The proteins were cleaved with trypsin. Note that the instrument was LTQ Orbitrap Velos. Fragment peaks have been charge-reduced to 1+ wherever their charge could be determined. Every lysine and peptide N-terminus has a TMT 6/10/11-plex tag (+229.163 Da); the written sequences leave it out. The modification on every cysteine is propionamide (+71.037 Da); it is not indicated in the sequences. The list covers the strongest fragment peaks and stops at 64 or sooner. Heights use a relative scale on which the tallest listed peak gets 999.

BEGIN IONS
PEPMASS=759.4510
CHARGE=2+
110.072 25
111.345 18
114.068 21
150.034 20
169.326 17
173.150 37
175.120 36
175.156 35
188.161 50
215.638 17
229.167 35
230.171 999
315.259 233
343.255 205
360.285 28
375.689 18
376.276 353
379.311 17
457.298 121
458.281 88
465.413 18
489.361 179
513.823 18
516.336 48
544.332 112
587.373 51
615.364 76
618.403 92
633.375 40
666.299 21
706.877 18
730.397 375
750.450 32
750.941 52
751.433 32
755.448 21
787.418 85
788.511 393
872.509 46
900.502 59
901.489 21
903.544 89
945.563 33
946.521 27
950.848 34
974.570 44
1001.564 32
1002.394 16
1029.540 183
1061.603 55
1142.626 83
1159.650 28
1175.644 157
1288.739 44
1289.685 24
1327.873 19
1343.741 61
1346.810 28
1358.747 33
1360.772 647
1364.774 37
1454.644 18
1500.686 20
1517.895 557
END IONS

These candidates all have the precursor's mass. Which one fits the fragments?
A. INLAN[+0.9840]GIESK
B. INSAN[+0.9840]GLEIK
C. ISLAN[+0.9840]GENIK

B, which is INSAN[+0.9840]GLEIK. b and y ion matches: 6 for A, 17 for B and 6 for C.

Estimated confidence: very high, 99%
Assignments:
ion	m/z
intact tag	230.171
a1	315.259
b1	343.255
y1	376.276
b2	457.298
y2	489.361
a3	516.336
b3	544.332
a4	587.373
b4	615.364
y3	618.403
b5	730.397
prec-H2O²⁺	750.450
prec-NH3²⁺	750.941
b6	787.418
y5	788.511
a7	872.509
b7	900.502
y6	903.544
y7	974.570
b8	1029.540
y8	1061.603
b9	1142.626
y9	1175.644
prec	1517.895